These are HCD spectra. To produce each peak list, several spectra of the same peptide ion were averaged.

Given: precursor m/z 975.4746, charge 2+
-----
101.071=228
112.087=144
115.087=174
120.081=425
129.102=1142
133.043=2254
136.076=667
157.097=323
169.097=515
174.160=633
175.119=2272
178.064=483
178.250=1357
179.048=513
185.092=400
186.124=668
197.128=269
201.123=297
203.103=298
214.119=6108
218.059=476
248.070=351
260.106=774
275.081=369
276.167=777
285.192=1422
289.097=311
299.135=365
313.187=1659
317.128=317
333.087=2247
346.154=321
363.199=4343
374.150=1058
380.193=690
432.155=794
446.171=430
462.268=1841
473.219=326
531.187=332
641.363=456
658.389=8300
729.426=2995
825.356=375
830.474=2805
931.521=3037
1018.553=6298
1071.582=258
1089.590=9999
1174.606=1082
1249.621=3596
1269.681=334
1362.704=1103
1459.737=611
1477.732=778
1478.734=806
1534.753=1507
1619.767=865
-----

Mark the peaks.
imm R-17	112.087
a2	129.102
imm C(cam)	133.043
b2	157.097
int(AP)	169.097
y1	175.119
int(TT-18)	185.092
int(PV)	197.128
int(TT)	203.103
int(C[+57.0215]G)	218.059
int(VC[+57.0215])	260.106
y2	276.167
int(VC[+57.0215]G)	317.128
int(C[+57.0215]GD)	333.087
y3	363.199
int(VC[+57.0215]GD)	432.155
int(C[+57.0215]GDL)	446.171
y4	462.268
b5	473.219
y6-17	641.363
y6	658.389
y7	729.426
y8	830.474
y9	931.521
y10	1018.553
y11-18	1071.582
y11	1089.590
y12	1249.621
y13	1362.704
y14	1477.732
y14 13C	1478.734
y15	1534.753

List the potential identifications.
- GVVC[+57.0215]GDLC[+57.0215]ASTTAPVVSTR (confident, 99%)